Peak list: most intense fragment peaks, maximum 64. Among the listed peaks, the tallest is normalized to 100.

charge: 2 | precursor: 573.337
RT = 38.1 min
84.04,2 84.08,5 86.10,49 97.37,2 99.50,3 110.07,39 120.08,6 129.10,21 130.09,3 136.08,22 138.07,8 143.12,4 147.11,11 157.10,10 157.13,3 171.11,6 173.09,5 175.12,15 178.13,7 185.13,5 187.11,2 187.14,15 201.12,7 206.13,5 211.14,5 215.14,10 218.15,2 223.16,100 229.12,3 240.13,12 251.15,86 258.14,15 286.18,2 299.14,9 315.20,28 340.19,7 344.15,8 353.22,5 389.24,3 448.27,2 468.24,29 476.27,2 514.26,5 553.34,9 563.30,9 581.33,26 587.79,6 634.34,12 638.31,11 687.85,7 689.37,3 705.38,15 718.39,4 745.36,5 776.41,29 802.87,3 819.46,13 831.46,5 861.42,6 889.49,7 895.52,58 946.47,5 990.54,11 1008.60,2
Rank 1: HLPLEQIPAK, probability 99%
PTMs: none
Matched intensity: 58%
Bonds covered: 6 of 9
Precursor neutral mass: 1144.659 Da
Stretches of unproven order: P3-Q6
Interpreted peaks: 84.04 -> imm. E-H2O; 84.08 -> imm. K-NH3; 86.10 -> imm. L/I; 110.07 -> imm. H; 129.10 -> y1-H2O; 130.09 -> y1-NH3; 147.11 -> y1; 201.12 -> y2-NH3; 211.14 -> internal LP; 218.15 -> y2; 223.16 -> a2; 251.15 -> b2; 315.20 -> y3; 340.19 -> internal PLE; 448.27 -> y8++; 468.24 -> internal PLEQ; 581.33 -> internal PLEQI; 718.39 -> b6; 895.52 -> y8; 1008.60 -> y9
Looks chimeric with: GVTLAAASSLEK [z=2] - 157.10 -> b2; 258.14 -> b3; 389.24 -> y3; 563.30 -> y5; 634.34 -> y6; 705.38 -> y7; 776.41 -> y8; 889.49 -> y9; 990.54 -> y10

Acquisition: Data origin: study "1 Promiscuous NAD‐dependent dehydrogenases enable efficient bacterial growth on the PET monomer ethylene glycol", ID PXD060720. Sample: Paracoccus denitrificans SD1. Experimental condition: material: cells. Proteins were subjected to digestion with trypsin. Fragmentation: HCD; instrument: Orbitrap Exploris 480.